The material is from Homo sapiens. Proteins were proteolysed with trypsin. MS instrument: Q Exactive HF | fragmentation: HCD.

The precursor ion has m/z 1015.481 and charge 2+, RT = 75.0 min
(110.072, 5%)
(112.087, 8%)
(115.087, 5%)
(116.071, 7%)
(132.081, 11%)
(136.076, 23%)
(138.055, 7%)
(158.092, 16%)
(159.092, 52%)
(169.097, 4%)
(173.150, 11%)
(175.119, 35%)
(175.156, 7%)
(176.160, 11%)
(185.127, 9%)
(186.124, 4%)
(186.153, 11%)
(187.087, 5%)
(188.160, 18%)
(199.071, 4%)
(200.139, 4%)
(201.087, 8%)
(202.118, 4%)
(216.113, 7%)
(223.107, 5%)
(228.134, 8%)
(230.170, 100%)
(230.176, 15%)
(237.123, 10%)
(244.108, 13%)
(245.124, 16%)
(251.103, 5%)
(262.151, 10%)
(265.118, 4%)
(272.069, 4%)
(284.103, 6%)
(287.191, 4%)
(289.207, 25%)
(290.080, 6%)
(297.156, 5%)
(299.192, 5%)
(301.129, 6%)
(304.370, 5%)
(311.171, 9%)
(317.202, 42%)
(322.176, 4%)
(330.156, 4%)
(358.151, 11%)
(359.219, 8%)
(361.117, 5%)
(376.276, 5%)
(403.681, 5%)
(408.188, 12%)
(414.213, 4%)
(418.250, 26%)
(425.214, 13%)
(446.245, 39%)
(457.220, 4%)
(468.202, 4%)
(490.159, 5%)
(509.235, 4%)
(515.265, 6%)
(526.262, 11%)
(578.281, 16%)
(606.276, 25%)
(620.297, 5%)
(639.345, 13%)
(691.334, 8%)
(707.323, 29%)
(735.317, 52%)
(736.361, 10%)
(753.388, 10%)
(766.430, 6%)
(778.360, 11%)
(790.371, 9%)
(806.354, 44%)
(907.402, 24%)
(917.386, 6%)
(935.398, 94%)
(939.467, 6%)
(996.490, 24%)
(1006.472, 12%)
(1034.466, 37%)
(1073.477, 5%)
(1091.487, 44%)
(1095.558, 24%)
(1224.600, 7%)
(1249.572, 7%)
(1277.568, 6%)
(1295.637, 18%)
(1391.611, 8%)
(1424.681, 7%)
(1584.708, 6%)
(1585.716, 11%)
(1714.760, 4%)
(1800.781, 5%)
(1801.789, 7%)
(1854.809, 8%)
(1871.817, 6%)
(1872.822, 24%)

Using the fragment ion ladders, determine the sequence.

The uncharged mass of the precursor at m/z 1015.481 (2+) is 2028.947 Da.

y series | from C-terminus | start H2O + H+ (19.018):
y1 175.119: +156.101 = R
y2 262.151: +87.032 = S
y3 425.214: +163.063 = Y
y4 526.262: +101.048 = T
y5 639.345: +113.083 = L/I
y6 753.388: +114.043 = N
y7 939.467: +186.079 = W
y8 996.490: +57.023 = G
y9 1095.558: +99.068 = V
y10 1224.600: +129.042 = E
y11 1295.637: +71.037 = A
y12 1424.681: +129.044 = E
y13 1584.708: +160.027 = C(+57.02)
How far from the last y ion to MH+? 445.25 = maybe D + T, or E + S, after taking off the terminal +229.16; order not shown

b-ion series, N-terminus onward, starting at 1.007 (a proton):
b1 317.202: +316.195 = S with the terminal +229.16
b2 446.245: +129.043 = E
b3 606.276: +160.031 = C(+57.02)
b4 735.317: +129.041 = E
b5 806.354: +71.037 = A
b6 935.398: +129.044 = E
b7 1034.466: +99.068 = V
b8 1091.487: +57.021 = G
b9 1277.568: +186.081 = W
b10 1391.611: +114.043 = N

Peptide: (tmt)-SEC(cam)EAEVGWNLTYSR | calculated mass: 2028.941 Da. The steps do not tell L from I, so the letters chosen there are not shown by the ladders.

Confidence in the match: almost certain, 99%
Marked peaks:
R-NH3 immonium 112.087
Y immonium 136.076
y1-NH3 158.092
W immonium 159.092
y1 175.119
internal NL-CO 200.139
internal EA 201.087
internal GW-CO 216.113
internal YS-CO 223.107
internal NL 228.134
tag ion 230.170
internal TY-CO 237.123
internal GW 244.108
y2-NH3 245.124
internal YS 251.103
y2 262.151
internal TY 265.118
internal EC(cam)-H2O 272.069
a1 289.207
internal EC(cam) 290.080
internal WN 301.129
b1 317.202
internal GWN 358.151
internal C(cam)EA 361.117
y3-NH3 408.188
internal WNL 414.213
a2 418.250
y3 425.214
b2 446.245
internal VGWN 457.220
internal EC(cam)EA 490.159
y4-NH3 509.235
internal WNLT 515.265
y4 526.262
a3 578.281
b3 606.276
y5 639.345
a4 707.323
b4 735.317
y6-NH3 736.361
y6 753.388
a5 778.360
b5 806.354
a6 907.402
b6-H2O 917.386
b6 935.398
y7 939.467
y8 996.490
precursor-H2O^2 1006.472
b7 1034.466
b8-H2O 1073.477
b8 1091.487
y9 1095.558
y10 1224.600
a9 1249.572
b9 1277.568
y11 1295.637
b10 1391.611
y12 1424.681
y13 1584.708
y13 iso1 1585.716